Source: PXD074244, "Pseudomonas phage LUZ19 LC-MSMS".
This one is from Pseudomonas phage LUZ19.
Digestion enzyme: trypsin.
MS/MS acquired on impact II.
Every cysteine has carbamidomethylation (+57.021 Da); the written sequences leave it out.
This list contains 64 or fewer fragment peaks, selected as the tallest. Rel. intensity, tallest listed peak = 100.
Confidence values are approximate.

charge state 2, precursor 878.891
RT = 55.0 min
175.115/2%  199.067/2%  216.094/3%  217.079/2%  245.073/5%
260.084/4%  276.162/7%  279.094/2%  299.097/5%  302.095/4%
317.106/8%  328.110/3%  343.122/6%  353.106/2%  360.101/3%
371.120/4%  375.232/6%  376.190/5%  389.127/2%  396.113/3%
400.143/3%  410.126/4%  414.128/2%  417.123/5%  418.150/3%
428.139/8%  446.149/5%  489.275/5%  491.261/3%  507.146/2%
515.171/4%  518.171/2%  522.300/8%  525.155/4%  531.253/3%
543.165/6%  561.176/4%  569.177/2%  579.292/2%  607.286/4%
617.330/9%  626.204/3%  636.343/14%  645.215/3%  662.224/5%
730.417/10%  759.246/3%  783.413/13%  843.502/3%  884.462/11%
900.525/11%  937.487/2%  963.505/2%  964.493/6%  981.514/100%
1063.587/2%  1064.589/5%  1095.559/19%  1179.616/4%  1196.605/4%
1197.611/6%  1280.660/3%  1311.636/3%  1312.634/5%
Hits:
- GSGDEDTNPTFNFVTR, very high
Chemical formula: C74H109N21O29 | Theoretical neutral mass: 1755.7700 Da
Fragment matches: y2 (276.16), y3 (375.23), y4 (522.30), y5 (636.34), y6 (783.41), y7 (884.46), y8 (981.51), y8²⁺ (491.26), y9 (1095.56), y10 (1196.61), y11 (1311.64), b4 (317.11), b5 (446.15), b6 (561.18), b7 (662.22), y8-H2O (963.51), y8-NH3 (964.49), b4-H2O (299.10), b5-H2O (428.14), b6-H2O (543.17), b8-NH3 (759.25), internal DT (217.08), internal SGD (260.08), internal GDE (302.10), internal DED (360.10), internal SGDE (389.13), internal GDED (417.12), internal PTFNF (607.29)
Another precursor seems to contribute: NTDGSTDYGILQINSR (2+), giving y3 (376.19), y4 (489.28), y5 (617.33), y6 (730.42), y7 (843.50), y8 (900.53), y9 (1063.59)